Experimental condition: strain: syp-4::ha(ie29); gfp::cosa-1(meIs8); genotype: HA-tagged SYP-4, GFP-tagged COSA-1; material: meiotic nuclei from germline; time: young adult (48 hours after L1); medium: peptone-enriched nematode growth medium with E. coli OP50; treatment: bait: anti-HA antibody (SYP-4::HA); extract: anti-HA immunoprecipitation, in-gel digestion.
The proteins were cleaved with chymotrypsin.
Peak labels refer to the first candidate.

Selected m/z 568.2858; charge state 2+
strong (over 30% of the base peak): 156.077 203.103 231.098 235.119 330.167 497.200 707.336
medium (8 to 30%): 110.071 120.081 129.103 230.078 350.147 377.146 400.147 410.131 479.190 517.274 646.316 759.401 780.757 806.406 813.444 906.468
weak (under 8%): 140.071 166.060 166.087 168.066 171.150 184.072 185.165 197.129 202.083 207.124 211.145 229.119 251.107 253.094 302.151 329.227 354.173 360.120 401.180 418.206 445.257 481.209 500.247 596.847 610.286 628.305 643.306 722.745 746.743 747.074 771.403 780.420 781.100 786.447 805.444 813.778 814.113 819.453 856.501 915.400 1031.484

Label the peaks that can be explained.
400.147  y3 +HDE
497.200  y4 +P
610.286  y5 +L
707.336  y6 +P
354.173  y6^2
806.406  y7 +V
231.098  b2 +TE
330.167  b3 +V
479.190  y4-H2O
203.103  a2
197.129  int. VP
207.124  int. PH-CO
211.145  int. PL
229.119  int. EV
235.119  int. PH
253.094  int. HD
350.147  int. PHD
445.257  int. PLPH
110.071  immonium H

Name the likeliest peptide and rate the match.
TEVVPLPHDE - 99%

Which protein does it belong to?
Protein dif-1 (dif-1, Q27257), residues 303 to 312.

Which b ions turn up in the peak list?
b2 and b3.